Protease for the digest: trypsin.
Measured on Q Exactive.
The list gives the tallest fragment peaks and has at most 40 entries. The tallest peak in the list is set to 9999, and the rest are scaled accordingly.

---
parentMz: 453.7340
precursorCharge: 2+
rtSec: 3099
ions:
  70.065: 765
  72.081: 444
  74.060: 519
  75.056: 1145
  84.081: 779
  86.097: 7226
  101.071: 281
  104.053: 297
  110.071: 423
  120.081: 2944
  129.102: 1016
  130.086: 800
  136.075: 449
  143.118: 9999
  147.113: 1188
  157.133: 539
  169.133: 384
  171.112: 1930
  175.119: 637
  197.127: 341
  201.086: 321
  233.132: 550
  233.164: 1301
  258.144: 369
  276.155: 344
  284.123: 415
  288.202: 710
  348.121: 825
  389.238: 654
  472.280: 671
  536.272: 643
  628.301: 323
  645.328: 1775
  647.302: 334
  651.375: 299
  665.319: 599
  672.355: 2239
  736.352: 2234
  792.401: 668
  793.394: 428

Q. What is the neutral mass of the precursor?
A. Neutral mass = 2 × (m/z − 1.00728) = 905.453 Da.

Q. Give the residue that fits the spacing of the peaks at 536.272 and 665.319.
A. That is a gap of 129.047, so it matches glutamate (E) (residue mass 129.043).

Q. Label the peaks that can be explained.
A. 84.081 [imm(K-NH3)], 86.097 [imm(L/I)], 104.053 [imm(M)], 129.102 [y1-H2O], 130.086 [y1-NH3], 143.118 [a2], 147.113 [y1], 171.112 [b2], 201.086 [int(AE)], 258.144 [y2-H2O], 276.155 [y2], 348.121 [int(AEM[+15.9949])], 389.238 [y3], 536.272 [y4], 647.302 [y5-H2O], 665.319 [y5], 672.355 [y6-CH4SO], 736.352 [y6]

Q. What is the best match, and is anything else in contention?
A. GIAEM[+15.9949]LEK
Chance of being right: 0.99
Could also be: none close

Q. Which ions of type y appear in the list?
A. y1, y2, y3, y4, y5 and y6.

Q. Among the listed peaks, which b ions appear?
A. b2.

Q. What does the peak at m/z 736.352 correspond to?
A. The ion y6 gives the peak at m/z 736.352; it corresponds to the last 6 residues (AEMLEK), charge 1+.

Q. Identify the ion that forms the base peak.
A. The peak at m/z 143.118 comes from a2, that is, the first 2 residues (GI), charge 1+, minus CO.